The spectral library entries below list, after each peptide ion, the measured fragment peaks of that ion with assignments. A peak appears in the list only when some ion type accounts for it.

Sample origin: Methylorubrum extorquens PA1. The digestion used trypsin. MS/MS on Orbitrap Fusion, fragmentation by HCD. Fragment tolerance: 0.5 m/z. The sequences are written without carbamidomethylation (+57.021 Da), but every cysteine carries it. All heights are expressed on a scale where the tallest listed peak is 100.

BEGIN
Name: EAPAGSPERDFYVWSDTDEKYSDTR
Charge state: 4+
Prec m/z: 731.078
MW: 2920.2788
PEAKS
136.2: 14% imm. Y
159.1: 8% imm. W
173.1: 11% a2
276.1: 100% y2
495.4: 6% b6-H2O
610.4: 25% b7
641.3: 24% y5
642.3: 7% y5 isotope
658.9: 29% y11 2+
752.0: 25% y12 2+
801.7: 12% y13 2+
851.9: 67% y21 3+
867.4: 8% a9
875.8: 74% y22 3+
883.3: 12% y14 2+
907.9: 44% y23 3+
1068.0: 21% b19-H2O 2+
1139.6: 17% b11-H2O
1140.8: 7% b11-H2O isotope
END
Confidence in the match: 99%